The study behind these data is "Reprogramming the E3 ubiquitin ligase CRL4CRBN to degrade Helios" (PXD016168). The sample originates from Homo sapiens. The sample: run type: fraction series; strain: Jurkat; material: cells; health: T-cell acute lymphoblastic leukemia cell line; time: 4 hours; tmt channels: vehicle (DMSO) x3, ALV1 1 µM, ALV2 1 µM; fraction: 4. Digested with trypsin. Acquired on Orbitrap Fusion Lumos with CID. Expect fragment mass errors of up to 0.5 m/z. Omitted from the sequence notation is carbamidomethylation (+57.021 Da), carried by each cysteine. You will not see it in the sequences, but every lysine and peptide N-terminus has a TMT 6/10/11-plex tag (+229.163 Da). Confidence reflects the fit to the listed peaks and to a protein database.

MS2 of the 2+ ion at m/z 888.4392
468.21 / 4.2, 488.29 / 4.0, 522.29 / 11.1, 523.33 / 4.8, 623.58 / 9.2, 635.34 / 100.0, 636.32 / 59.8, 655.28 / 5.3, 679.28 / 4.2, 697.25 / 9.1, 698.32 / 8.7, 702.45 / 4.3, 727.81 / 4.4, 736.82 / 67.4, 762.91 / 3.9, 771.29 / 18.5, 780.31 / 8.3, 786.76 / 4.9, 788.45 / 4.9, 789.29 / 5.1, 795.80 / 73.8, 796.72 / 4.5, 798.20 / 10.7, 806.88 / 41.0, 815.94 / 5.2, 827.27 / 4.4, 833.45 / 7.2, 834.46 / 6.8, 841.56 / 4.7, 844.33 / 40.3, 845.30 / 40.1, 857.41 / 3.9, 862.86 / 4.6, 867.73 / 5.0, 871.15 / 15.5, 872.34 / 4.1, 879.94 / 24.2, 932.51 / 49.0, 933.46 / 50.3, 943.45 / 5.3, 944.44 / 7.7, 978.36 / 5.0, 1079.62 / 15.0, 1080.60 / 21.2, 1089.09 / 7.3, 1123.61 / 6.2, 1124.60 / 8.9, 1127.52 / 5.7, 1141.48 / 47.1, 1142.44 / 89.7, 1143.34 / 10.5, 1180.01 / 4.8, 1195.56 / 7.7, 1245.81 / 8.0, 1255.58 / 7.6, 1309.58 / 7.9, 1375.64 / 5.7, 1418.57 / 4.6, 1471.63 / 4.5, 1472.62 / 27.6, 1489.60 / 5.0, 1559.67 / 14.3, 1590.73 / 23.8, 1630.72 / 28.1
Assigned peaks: 468.21 is y(4), 697.25 is y(6), 844.33 is y(7), 943.45 is y(8), 1141.48 is y(10), 522.29 is b(2), 635.34 is b(3), 833.45 is b(5), 932.51 is b(6), 1079.62 is b(7), 1471.63 is b(10), 679.28 is y(6)-18, 827.27 is y(7)-17, 1123.61 is y(10)-18, 523.33 is b(2) 13C
Proposed sequence: EYIPTVFDNYSAQ
Conf.: 99%
PTMs: only the fixed ones
Molecular formula: C79[13C]4H119N16[15N]O26
Calculated monoisotopic mass: 1774.8617 Da
Matched intensity: 28%
Cleavages seen: 7 of 12
Protein match: Rho-related GTP-binding protein RhoG (RHOG, P84095)
Species: Homo sapiens
Precursor neutral mass: 1774.864 Da